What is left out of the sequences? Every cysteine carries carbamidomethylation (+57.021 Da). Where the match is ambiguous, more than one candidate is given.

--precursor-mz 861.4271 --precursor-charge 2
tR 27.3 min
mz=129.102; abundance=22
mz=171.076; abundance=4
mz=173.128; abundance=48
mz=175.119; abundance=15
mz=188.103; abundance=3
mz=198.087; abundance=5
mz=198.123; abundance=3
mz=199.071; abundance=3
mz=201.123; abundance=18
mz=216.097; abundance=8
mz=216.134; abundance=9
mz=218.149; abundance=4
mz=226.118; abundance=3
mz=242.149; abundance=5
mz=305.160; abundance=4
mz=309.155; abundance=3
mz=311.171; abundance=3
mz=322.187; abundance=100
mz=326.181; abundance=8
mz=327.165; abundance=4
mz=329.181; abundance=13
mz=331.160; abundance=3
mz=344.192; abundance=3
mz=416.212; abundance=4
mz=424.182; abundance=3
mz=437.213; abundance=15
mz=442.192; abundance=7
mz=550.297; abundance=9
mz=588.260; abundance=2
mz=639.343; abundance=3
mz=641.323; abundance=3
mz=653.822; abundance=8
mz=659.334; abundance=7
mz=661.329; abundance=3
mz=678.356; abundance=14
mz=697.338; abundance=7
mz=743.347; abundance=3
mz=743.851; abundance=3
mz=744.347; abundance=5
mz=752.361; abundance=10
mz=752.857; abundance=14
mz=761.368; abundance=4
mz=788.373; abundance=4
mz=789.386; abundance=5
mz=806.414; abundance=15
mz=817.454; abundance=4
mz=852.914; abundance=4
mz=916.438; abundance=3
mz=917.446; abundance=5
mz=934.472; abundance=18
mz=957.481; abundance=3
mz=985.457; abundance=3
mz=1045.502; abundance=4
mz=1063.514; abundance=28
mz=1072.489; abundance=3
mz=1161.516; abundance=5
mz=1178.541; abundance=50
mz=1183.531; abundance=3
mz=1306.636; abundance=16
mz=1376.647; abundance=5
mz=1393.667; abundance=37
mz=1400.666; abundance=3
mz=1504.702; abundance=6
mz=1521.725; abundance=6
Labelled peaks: 175.119 y1 +R, 322.187 y2 +F, 437.213 y3 +D, 550.297 y4 +L, 678.356 y5 +Q, 806.414 y6 +Q, 934.472 y7 +Q, 1063.514 y8 +E, 1178.541 y9 +D, 1306.636 y10 +K, 653.822 y10 2+, 1393.667 y11 +S, 697.338 y11 2+, 1521.725 y12 +Q, 761.368 y12 2+, 201.123 b2 +SL, 329.181 b3 +Q, 416.212 b4 +S, 659.334 b6 +KD, 788.373 b7 +E, 916.438 b8 +Q, 1400.666 b12, 305.160 y2-NH3, 661.329 y5-NH3, 789.386 y6-NH3, 917.446 y7-NH3, 1045.502 y8-H2O, 1161.516 y9-NH3, 1376.647 y11-NH3, 1504.702 y12-NH3, 752.361 y12-H2O 2+, 752.857 y12-NH3 2+, 311.171 b3-H2O, 641.323 b6-H2O, 173.128 a2, 852.914 precursor-NH3 2+, 188.103 int QS-CO, 198.087 int QS-H2O, 198.123 int SK-H2O, 216.097 int QS, 216.134 int SK, 242.149 int LQ, 326.181 int QSK-H2O, 331.160 int SKD, 344.192 int QSK
Peptide call: SLQSKDEQQQLDFR - almost certain
Molecular formula: C72H116N22O27; Calculated monoisotopic mass: 1720.8380 Da; Error: +0.9 ppm; Intensity explained: 87%; Bonds covered: 12 of 13; Source protein: Inactive tyrosine-protein kinase 7 (PTK7, Q13308); Protein positions: 831-844; Residues whose order the peaks leave open: S1-L2

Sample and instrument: Sample: Homo sapiens. Experimental condition: clinical group: histologically normal; time: fetal; material: heart; extract: basic reversed-phase peptide fractionation; method: basic reversed-phase fractionation, LTQ Orbitrap Elite; fraction: 07. The protease here was trypsin. MS/MS fragmentation: HCD.